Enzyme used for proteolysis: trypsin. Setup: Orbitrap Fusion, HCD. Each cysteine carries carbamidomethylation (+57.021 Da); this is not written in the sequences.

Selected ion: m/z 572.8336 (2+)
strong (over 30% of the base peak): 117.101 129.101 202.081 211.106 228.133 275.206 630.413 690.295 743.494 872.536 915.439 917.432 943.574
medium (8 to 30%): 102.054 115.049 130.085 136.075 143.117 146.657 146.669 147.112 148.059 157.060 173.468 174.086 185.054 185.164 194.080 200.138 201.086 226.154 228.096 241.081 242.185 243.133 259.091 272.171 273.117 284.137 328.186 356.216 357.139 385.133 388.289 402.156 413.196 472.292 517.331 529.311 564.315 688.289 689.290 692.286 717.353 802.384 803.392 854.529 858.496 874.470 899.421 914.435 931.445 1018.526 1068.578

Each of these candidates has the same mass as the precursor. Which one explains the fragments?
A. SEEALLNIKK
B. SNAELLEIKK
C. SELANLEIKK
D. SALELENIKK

It's B: SNAELLEIKK. Counting the matched b and y ions gives 4 for A, 13 for B, 6 for C and 4 for D.

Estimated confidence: 99%
Interpreted peaks:
147.112 y1
275.206 y2
388.289 y3
517.331 y4
630.413 y5
743.494 y6
872.536 y7
943.574 y8
472.292 y8²⁺
529.311 y9²⁺
202.081 b2
273.117 b3
402.156 b4
129.101 y1-H2O
130.085 y1-NH3
854.529 y7-H2O
185.054 b2-NH3
385.133 b4-NH3
174.086 a2
564.315 precursor-NH3²⁺
356.216 internal ELL
102.054 imm E